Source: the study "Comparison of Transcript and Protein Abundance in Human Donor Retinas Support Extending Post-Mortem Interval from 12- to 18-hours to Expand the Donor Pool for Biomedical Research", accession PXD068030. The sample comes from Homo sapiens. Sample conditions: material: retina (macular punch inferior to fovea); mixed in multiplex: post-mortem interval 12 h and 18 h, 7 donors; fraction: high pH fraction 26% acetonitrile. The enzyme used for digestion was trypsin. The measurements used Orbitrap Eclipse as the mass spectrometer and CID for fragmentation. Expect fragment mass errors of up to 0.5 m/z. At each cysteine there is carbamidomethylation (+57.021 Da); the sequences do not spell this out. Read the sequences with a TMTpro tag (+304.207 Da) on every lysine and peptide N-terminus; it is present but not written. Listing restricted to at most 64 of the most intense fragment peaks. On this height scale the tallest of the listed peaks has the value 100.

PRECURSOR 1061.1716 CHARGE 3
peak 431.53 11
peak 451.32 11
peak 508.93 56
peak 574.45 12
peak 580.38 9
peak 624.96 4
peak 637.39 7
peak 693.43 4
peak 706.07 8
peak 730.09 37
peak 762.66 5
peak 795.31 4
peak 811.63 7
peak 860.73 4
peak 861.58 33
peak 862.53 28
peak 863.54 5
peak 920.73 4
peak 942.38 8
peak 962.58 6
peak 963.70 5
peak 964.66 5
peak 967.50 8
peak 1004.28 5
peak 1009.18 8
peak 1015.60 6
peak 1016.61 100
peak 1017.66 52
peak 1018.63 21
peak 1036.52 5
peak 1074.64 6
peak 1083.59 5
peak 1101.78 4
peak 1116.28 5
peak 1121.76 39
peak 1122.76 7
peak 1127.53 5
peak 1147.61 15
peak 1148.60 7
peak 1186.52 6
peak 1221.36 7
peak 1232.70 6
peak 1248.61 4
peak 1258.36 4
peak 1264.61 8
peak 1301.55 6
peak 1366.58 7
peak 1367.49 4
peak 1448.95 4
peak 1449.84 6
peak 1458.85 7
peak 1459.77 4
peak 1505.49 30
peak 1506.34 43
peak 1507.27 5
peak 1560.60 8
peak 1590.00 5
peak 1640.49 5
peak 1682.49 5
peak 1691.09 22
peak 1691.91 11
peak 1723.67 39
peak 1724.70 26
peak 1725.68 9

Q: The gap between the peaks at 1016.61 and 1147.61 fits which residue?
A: Observed difference: 131.00. Matching residue: methionine (M). Residue mass: 131.04.

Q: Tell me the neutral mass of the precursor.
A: It is 3180.493 Da, since (m/z − 1.00728) × 3 gives that value.

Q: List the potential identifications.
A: MTEEFDEDSGDYPLTMPGPQWK
Conf.: almost certain, 99%
Runners-up: none close

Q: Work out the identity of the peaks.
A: 451.32 y1, 637.39 y2, 1016.61 y6, 508.93 y6^2, 1147.61 y7, 574.45 y7^2, 1248.61 y8, 624.96 y8^2, 1458.85 y10, 730.09 y10^2, 811.63 y11^2, 795.31 b4, 942.38 b5, 1186.52 b7, 1301.55 b8, 1560.60 b11, 1723.67 b12, 967.50 b14^2, 1083.59 b16^2, 1074.64 b16-H2O^2, 1017.66 y6+i, 1148.60 y7+i, 1459.77 y10+i, 1724.70 b12+i

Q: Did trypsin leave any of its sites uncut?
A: It has none.

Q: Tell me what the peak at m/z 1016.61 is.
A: m/z 1016.61 is due to y6, that is, the last 6 residues (PGPQWK), charge 1+.